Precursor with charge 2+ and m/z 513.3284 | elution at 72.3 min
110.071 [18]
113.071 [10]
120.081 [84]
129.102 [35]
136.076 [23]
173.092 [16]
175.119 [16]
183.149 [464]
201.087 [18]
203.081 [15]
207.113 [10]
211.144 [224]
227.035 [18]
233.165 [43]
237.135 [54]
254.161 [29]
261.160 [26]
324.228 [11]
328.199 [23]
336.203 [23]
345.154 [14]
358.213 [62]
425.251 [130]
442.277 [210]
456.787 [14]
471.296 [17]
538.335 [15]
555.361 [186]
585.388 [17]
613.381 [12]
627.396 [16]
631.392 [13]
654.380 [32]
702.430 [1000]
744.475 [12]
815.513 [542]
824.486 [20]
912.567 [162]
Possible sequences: {"LPIFLPRVA": "95%"}
Modifications: none | Chemical formula: C51H84N12O10 | Calculated mass: 1024.6433 Da | Error: -1.1 ppm | Cleavages seen: 5 of 8 | Protein match: Melanophilin (MLPH, Q9BV36) | Protein's organism: Homo sapiens | Precursor neutral mass: 1024.642 Da
Labelled peaks: 120.081 is immonium F, 183.149 is a2, 211.144 is b2, 233.165 is internal-IF-CO, 254.161 is internal-PR, 261.160 is internal-IF, 324.228 is b3, 328.199 is y3-NH3, 358.213 is internal-PIF, 425.251 is y4-NH3, 442.277 is y4, 456.787 is y8^2+, 471.296 is b4, 538.335 is y5-NH3, 555.361 is y5, 702.430 is y6, 815.513 is y7, 912.567 is y8

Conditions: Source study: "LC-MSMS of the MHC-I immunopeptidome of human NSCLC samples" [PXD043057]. The sample material stems from Homo sapiens. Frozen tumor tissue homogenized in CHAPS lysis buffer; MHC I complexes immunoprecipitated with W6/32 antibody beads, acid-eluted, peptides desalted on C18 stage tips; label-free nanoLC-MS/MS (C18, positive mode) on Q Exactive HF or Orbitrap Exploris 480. Conditions of this sample: material: lung tumor tissue; clinical group: non-small cell lung carcinoma; extract: MHC class I immunoprecipitation (W6/32), eluted peptides. Undigested sample; no protease applied.